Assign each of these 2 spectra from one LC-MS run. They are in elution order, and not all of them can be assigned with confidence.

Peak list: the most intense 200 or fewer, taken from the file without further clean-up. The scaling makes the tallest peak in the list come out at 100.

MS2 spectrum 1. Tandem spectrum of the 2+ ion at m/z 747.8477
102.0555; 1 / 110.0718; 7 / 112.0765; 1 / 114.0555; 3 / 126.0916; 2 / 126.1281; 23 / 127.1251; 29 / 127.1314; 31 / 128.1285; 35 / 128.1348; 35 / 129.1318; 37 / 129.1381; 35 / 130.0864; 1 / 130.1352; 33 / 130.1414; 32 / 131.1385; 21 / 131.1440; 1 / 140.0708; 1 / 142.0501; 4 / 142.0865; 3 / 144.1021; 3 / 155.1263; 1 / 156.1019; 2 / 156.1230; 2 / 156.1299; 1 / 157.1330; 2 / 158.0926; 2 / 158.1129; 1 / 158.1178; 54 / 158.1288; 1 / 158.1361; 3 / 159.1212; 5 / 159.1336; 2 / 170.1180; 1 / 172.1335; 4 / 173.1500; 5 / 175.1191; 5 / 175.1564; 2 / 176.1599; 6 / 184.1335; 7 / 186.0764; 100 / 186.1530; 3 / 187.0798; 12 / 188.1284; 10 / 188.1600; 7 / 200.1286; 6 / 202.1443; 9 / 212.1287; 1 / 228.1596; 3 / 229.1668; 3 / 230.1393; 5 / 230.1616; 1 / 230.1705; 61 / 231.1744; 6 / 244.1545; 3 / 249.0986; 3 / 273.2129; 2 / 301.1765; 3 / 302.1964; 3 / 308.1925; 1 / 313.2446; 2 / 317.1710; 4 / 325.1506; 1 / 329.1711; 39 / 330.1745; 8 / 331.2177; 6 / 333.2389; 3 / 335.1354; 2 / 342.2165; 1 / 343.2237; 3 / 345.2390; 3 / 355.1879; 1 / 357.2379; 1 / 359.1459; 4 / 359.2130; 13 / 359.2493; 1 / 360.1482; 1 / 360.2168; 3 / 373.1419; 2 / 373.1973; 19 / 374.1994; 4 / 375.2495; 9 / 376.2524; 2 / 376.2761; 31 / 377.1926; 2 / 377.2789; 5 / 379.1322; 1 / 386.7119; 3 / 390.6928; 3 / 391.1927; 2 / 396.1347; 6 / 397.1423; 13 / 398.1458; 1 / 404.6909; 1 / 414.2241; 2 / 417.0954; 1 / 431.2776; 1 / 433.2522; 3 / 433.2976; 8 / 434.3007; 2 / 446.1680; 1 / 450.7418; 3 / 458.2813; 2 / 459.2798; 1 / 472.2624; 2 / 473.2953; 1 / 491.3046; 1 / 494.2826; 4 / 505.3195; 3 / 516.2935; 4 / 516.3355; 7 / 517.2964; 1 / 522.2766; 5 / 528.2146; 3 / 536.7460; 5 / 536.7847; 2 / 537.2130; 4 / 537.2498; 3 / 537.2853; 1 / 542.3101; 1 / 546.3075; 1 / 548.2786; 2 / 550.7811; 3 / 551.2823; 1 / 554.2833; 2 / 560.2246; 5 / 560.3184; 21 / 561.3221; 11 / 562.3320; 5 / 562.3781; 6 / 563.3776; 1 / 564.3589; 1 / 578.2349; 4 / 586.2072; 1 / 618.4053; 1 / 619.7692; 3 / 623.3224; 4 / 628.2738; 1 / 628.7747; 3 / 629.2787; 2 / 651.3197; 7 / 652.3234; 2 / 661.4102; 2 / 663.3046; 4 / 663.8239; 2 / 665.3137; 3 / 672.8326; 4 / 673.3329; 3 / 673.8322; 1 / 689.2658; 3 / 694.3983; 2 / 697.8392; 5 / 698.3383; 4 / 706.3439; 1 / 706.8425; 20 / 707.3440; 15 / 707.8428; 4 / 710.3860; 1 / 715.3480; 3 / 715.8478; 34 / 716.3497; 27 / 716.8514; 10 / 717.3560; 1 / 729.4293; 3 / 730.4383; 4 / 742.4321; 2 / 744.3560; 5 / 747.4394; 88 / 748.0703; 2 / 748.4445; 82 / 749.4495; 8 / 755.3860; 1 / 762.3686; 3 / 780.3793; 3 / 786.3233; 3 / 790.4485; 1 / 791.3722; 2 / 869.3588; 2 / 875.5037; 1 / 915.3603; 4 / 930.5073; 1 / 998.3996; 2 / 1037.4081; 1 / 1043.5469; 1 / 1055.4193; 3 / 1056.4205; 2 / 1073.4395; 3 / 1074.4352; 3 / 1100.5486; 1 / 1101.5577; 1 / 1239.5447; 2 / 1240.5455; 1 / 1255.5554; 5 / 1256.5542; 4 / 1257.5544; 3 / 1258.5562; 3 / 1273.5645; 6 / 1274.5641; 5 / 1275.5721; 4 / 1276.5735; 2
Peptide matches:
* (+229.16)-EYEPEM(+15.99)GK(+229.16) plus a calcium ion in place of two protons (+37.947 Da), site not determined, low, 40%
Ion assignments: 102.0555 (imm E), 126.1281 (reporter), 127.1251 (reporter), 127.1314 (reporter), 128.1285 (reporter), 128.1348 (reporter), 129.1318 (reporter), 129.1381 (reporter), 130.1352 (reporter), 130.1414 (reporter), 131.1385 (reporter), 131.1440 (reporter), 230.1705 (tag ion), 231.1744 (tag ion 13C), 331.2177 (a1), 355.1879 (y4++), 359.2130 (b1), 359.2493 (y1-NH3), 360.2168 (b1 13C), 376.2761 (y1), 377.2789 (y1 13C), 433.2976 (y2), 434.3007 (y2 13C), 494.2826 (a2), 516.3355 (y3-CH4SO), 522.2766 (b2), 689.2658 (b3), 715.8478 (precursor-CH4SO++), 716.3497 (precursor-CH4SO++ 13C), 716.8514 (precursor-CH4SO++ 13C2), 717.3560 (precursor-CH4SO++ 13C3), 742.4321 (y5-CH4SO), 786.3233 (b4), 915.3603 (b5), 998.3996 (b6-CH4SO), 1055.4193 (b7-CH4SO), 1056.4205 (b7-CH4SO 13C)

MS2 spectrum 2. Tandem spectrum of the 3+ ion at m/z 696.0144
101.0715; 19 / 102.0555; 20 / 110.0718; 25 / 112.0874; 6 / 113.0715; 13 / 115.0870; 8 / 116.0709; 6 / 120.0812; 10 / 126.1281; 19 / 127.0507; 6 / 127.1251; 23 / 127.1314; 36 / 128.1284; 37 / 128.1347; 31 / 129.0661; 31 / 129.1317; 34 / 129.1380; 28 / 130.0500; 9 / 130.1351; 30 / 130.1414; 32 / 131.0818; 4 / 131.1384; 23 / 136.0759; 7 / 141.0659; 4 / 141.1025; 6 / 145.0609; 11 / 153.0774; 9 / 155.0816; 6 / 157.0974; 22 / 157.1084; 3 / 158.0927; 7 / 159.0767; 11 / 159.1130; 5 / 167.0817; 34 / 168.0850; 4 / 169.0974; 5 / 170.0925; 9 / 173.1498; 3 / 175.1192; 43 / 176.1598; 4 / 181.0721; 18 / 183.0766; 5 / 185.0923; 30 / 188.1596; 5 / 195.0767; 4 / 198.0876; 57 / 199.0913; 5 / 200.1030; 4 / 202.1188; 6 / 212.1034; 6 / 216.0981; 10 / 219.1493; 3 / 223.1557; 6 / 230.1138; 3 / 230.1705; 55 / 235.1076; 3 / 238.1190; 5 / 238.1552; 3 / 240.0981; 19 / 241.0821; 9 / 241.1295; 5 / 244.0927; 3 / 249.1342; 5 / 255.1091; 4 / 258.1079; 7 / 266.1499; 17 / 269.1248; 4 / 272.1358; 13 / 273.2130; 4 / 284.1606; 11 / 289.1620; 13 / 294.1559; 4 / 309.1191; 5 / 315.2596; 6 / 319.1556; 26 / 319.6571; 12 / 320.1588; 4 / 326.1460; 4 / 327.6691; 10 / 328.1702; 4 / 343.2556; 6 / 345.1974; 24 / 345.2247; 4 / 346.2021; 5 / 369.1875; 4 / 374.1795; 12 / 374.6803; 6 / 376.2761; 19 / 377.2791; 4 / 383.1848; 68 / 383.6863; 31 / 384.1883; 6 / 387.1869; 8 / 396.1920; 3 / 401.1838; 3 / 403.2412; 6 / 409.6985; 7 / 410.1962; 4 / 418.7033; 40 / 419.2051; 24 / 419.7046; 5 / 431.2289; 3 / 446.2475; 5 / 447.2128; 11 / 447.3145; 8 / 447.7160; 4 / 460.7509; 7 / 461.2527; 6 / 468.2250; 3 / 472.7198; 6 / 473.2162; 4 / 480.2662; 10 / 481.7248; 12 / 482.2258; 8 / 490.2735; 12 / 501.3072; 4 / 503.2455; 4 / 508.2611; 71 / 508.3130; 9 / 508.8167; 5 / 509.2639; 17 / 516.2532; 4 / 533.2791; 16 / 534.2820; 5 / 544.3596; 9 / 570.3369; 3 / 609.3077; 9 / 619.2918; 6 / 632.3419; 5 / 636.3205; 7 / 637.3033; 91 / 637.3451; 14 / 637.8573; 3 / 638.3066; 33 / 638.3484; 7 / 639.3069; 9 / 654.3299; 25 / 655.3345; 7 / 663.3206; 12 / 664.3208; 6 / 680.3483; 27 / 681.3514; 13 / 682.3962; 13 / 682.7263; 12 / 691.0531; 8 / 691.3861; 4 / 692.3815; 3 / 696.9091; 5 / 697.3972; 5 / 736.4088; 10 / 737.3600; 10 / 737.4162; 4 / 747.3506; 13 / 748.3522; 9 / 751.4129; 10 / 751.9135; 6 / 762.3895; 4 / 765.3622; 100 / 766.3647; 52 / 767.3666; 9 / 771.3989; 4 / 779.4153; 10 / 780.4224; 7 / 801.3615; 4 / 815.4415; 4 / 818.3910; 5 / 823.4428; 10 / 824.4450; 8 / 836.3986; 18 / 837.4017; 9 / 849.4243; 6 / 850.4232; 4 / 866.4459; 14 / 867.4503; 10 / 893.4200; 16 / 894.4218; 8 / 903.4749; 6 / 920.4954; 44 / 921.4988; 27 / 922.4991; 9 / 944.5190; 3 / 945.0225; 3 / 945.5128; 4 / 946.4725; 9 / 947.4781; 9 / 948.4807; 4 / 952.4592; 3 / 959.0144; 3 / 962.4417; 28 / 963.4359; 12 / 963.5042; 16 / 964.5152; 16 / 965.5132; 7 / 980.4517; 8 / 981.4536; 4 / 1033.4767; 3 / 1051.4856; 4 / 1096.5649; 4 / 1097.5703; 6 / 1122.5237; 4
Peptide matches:
* (+229.16)-DYEQAGSAAPSVFSRN(+0.98)R isolated at M+1, fairly high, 90%
Modifications: a TMT 6/10/11-plex tag on the N-terminus and deamidation on N16 | Chemical formula: C86[13C]4H138N25[15N]O31 | Share of listed intensity explained: 54% | Source protein: Musculoskeletal embryonic nuclear protein 1 (Mustn1, Q99JI1) | Species: Mus musculus | Residues the ladder does not order: R15-N16
Ion assignments: 101.0715 (imm Q), 102.0555 (imm E), 112.0874 (imm R-NH3), 120.0812 (imm F), 126.1281 (reporter), 127.1251 (reporter), 127.1314 (reporter), 128.1284 (reporter), 128.1347 (reporter), 129.1317 (reporter), 129.1380 (reporter), 130.1351 (reporter), 130.1414 (reporter), 131.1384 (reporter), 136.0759 (imm Y), 157.1084 (y1-H2O), 158.0927 (y1-NH3), 175.1192 (y1), 198.0876 (int AGS-H2O), 199.0913 (int AGS-H2O 13C), 212.1034 (int SAA-H2O), 216.0981 (int AGS), 230.1138 (int SAA), 230.1705 (tag ion), 266.1499 (int PSV-H2O), 272.1358 (y2-H2O), 284.1606 (int PSV), 345.1974 (b1), 346.2021 (b1 13C), 431.2289 (int PSVF), 446.2475 (y3), 480.2662 (a2), 508.2611 (b2), 509.2639 (b2 13C), 516.2532 (y4-NH3), 533.2791 (y4), 534.2820 (y4 13C), 609.3077 (a3), 619.2918 (b3-H2O), 637.3033 (b3), 638.3066 (b3 13C), 639.3069 (b3 13C2), 663.3206 (y5-NH3), 664.3208 (y5-NH3 13C), 680.3483 (y5), 681.3514 (y5 13C), 747.3506 (b4-H2O), 748.3522 (b4-H2O 13C), 762.3895 (y6-NH3), 765.3622 (b4), 766.3647 (b4 13C), 767.3666 (b4 13C2), 779.4153 (y6), 780.4224 (y6 13C), 818.3910 (b5-H2O), 836.3986 (b5), 837.4017 (b5 13C), 849.4243 (y7-NH3), 850.4232 (y7-NH3 13C), 866.4459 (y7), 867.4503 (y7 13C), 893.4200 (b6), 894.4218 (b6 13C), 946.4725 (y8-NH3), 947.4781 (y8-NH3 13C), 948.4807 (y8-NH3 13C2), 952.4592 (a7), 962.4417 (b7-H2O), 963.5042 (y8), 964.5152 (y8 13C), 965.5132 (y8 13C2), 980.4517 (b7), 981.4536 (b7 13C), 1033.4767 (b8-H2O), 1051.4856 (b8), 1122.5237 (b9)

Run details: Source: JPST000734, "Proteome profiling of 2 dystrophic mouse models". The material is from Mus musculus. The sample: strain: C57BL/6 background; material: tibialis anterior muscle; health: mixed: healthy and Duchenne muscular dystrophy models; time: 16 weeks of age; multiplexed genotypes: wild type, mdx, mdx52 (3 mice each); fraction: IEF fraction 34. Digestion of the proteins employed trypsin. Instrument: Q Exactive, HCD.